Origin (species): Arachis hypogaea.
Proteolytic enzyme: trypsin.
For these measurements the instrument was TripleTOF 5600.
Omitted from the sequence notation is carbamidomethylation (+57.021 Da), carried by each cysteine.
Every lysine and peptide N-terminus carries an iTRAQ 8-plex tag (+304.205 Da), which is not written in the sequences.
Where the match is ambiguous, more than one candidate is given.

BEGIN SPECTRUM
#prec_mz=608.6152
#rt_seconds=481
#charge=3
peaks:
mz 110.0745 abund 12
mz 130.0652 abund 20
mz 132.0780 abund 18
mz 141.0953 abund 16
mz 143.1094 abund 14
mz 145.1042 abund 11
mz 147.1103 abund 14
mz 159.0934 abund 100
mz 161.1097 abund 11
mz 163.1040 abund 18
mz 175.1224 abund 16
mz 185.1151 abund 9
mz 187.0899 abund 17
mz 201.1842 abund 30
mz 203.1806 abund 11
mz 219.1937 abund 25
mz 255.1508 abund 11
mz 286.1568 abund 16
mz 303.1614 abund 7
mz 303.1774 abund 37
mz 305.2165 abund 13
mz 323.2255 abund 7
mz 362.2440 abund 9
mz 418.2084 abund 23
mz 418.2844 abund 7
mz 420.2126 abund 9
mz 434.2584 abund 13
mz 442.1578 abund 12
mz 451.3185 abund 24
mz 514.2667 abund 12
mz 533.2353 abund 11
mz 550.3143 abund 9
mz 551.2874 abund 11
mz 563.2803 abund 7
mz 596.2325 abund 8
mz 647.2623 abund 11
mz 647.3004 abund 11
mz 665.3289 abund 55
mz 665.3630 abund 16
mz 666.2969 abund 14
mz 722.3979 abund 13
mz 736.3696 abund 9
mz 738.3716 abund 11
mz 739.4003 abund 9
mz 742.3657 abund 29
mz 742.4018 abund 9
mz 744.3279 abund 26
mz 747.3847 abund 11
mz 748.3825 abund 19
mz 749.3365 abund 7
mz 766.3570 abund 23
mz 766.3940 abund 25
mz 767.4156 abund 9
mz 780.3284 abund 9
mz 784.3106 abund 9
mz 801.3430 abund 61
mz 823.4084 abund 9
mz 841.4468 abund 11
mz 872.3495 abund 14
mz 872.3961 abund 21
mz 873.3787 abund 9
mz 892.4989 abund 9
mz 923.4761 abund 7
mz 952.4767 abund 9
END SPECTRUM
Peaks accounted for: 175.1224: y1 +R | 303.1774: y2 +Q | 418.2084: y3 +D | 533.2353: y4 +D | 647.2623: y5 +N | 744.3279: y6 +P | 801.3430: y7 +G | 872.3961: y8 +A | 550.3143: b3 +GTS | 665.3289: b4 +D | 766.3940: b5 +T | 952.4767: b6 +W | 784.3106: y7-NH3 | 748.3825: b5-H2O | 442.1578: PNDD internal | 159.0934: imm W | 305.2165: whole tag
Matches: {"GTSDTWAGPNDDQR": "99%"}
PTMs: only the fixed ones
Molecular formula: C68[13C]7H114N23[15N]O29
Monoisotopic mass: 1822.8389 Da
Bonds covered: 11 of 13
Stretches of unproven order: G1-S3